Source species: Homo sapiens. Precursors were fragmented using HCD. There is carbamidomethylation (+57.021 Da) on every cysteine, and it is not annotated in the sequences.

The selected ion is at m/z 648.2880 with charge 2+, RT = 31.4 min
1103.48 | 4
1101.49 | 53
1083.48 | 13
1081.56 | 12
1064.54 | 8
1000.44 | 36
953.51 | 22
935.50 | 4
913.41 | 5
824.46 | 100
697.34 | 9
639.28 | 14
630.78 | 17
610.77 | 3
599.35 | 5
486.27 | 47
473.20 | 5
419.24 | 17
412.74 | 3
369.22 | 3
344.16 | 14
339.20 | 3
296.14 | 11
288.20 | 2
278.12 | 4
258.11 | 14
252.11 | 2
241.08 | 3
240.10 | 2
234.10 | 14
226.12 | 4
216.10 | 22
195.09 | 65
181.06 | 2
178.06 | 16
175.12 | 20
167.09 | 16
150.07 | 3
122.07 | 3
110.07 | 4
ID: GHTSSEYDMLR
Probability: 0.99
Alternatives: -
Theoretical neutral mass: 1294.5612 Da; Error: +0.2 ppm; Protein match: Transcription initiation factor TFIID subunit 7-like (TAF7L, Q5H9L4); Position in protein: 312-322
Identified fragments:
immonium H	110.07
a2	167.09
y1	175.12
b2	195.09
b3-H2O	278.12
y2	288.20
b3	296.14
y3	419.24
y10-H2O 2+	610.77
prec-H2O 2+	639.28
y5	697.34
y7	913.41
y8	1000.44
y9-H2O	1083.48
y9	1101.49